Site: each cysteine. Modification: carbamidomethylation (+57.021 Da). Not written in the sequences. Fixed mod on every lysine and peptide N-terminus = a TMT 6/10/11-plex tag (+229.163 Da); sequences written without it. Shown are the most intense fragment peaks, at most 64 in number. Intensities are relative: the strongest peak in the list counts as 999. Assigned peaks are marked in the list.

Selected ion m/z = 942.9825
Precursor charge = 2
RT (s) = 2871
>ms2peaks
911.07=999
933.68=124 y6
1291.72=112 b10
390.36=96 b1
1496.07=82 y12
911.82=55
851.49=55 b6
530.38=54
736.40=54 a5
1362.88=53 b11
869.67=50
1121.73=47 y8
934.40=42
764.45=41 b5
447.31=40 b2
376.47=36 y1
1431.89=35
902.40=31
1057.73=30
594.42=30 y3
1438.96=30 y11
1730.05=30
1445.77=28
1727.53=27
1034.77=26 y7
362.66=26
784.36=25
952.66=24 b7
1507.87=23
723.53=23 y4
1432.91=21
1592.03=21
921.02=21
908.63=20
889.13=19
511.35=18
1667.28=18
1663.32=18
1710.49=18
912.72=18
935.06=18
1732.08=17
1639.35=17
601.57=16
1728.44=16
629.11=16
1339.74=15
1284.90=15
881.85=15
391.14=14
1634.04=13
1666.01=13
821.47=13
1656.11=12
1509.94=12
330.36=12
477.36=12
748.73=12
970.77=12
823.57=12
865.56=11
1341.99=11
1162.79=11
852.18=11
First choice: CGPGYSTPLEAM(+15.99)K
How sure: 0.99
Calculated mass: 1883.9527 Da; Error: -1.2 ppm; Intensity explained: 31%; Species: Mus musculus; Order taken from the database: P3-Y5, P8-L9

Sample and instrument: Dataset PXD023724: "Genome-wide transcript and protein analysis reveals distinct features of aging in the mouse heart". Origin (species): Mus musculus. Protease used: trypsin. Instrument used: Orbitrap Fusion. Fragmentation used: CID. Fragment tolerance: 0.5 m/z.